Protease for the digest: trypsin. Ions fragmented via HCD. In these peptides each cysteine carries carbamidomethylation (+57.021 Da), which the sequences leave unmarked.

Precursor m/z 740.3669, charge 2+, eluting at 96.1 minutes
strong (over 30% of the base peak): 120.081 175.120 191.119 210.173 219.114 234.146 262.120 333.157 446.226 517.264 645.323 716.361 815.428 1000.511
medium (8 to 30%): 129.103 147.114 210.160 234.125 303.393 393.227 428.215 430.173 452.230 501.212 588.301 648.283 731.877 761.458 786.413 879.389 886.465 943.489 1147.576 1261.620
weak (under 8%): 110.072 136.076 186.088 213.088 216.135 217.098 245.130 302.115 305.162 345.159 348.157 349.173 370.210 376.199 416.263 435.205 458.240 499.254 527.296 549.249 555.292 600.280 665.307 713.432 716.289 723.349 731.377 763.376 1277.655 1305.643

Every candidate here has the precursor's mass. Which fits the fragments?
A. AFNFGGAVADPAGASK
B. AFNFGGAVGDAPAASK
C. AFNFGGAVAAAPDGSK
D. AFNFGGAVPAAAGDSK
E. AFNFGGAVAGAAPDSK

E, that is, AFNFGGAVAGAAPDSK.

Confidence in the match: almost certain
Peak assignments:
- imm(F), 120.081
- y1-H2O, 129.103
- y1, 147.114
- int. GGA, 186.088
- a2, 191.119
- int. PD, 213.088
- y2-H2O, 216.135
- b2, 219.114
- int. FN-CO, 234.125
- y2, 234.146
- int. FN, 262.120
- a3, 305.162
- b3, 333.157
- y3, 349.173
- y4-H2O, 428.215
- y4, 446.226
- y5-H2O, 499.254
- y5, 517.264
- y6, 588.301
- y7, 645.323
- b7-NH3, 648.283
- b7, 665.307
- y8, 716.361
- y9, 815.428
- y10, 886.465
- y11, 943.489
- y12, 1000.511
- y13, 1147.576
- y14, 1261.620